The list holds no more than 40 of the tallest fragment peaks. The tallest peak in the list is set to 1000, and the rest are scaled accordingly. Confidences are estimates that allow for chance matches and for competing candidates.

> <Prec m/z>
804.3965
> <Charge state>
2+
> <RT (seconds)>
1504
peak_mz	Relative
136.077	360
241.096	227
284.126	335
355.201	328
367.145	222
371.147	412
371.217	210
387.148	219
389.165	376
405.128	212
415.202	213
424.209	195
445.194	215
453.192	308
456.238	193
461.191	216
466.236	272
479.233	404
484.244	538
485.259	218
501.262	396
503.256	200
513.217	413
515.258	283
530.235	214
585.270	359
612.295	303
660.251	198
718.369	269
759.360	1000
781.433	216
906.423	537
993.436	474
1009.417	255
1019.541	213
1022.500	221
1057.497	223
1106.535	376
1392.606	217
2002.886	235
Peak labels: 284.13 -> b3-H2O, 387.15 -> y3-H2O, 389.17 -> b4, 445.19 -> y7-NH3^2, 484.24 -> b5-H2O, 612.30 -> int. PEKEQ, 759.36 -> y6, 906.42 -> y7, 993.44 -> y8, 1106.54 -> y9
Suggested sequence: DSVSIISFPEKEQE (90%)
Chemical formula: C70H110N16O27
Mass error: +3.6 ppm
From protein: Interferon gamma receptor 2 (IFNGR2, P38484)
Precursor neutral mass: 1606.778 Da
Order not fixed by the main ion series: D1-S4, P9-E14

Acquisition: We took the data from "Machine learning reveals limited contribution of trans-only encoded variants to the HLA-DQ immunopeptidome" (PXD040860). The sample comes from Homo sapiens. Conditions of this sample: run type: fraction series; strain: IHW09031; material: HLA-homozygous B lymphoblastoid cells; medium: RPMI with 15% fetal bovine serum and sodium pyruvate; extract: HLA-DQ-bound peptides (SPVL3 antibody affinity eluate); fraction: RP-HPLC fraction 22. Protease digestion: not performed. The peptides were measured on TripleTOF 5600.